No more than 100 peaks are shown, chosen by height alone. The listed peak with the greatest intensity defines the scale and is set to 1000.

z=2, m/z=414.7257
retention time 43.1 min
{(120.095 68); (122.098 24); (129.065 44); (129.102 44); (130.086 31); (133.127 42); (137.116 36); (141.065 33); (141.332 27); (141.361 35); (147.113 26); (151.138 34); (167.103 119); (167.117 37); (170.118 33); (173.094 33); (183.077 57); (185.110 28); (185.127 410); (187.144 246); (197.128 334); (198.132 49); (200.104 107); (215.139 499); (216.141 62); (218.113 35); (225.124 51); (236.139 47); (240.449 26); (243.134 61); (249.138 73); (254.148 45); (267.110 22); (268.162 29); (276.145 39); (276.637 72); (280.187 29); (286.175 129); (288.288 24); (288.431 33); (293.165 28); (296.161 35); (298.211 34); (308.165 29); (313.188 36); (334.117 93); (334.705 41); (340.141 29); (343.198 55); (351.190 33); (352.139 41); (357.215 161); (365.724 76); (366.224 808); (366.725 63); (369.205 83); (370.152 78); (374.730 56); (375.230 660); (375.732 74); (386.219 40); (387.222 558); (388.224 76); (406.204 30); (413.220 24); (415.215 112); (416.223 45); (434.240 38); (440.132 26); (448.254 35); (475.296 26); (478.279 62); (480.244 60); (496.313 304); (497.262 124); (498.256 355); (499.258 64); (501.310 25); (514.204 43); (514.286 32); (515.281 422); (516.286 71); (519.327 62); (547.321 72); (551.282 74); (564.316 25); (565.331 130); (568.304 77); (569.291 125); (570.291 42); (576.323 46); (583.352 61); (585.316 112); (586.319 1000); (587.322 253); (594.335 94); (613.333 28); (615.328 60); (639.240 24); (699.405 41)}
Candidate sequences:
  ELAQTTR(+10.01) | 99%
Elemental formula: C27[13C]6H59N7[15N]4O13; Monoisotopic mass: 827.4377 Da; Error: -1.0 ppm; Explained intensity: 44%; Bond coverage: 6 of 6; Protein's organism: Homo sapiens; Precursor neutral mass: 827.437 Da; Residues whose order the peaks leave open: none
Explained peaks: 185.127 (y1 +R(+10.01)); 286.175 (y2 +T); 387.222 (y3 +T); 515.281 (y4 +Q); 586.319 (y5 +A); 699.405 (y6 +L); 243.134 (b2 +EL); 167.117 (y1-H2O); 268.162 (y2-H2O); 498.256 (y4-NH3); 249.138 (y4-H2O++); 568.304 (y5-H2O); 569.291 (y5-NH3); 225.124 (b2-H2O); 296.161 (b3-H2O); 215.139 (a2); 200.104 (internal AQ); 313.188 (internal LAQ); 216.141 (a2 iso1); 388.224 (y3 iso1); 499.258 (y4-NH3 iso1); 516.286 (y4 iso1); 570.291 (y5-NH3 iso1); 587.322 (y5 iso1)

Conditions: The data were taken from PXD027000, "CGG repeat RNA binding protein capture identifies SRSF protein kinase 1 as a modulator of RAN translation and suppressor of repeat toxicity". Sampled organism(s): Homo sapiens. Sample conditions: strain: HEK293T; material: cells; extract: FLAG pull-down of PP7-tagged RNA. Protease: trypsin. Mass spectrometer Orbitrap Fusion, fragmentation HCD.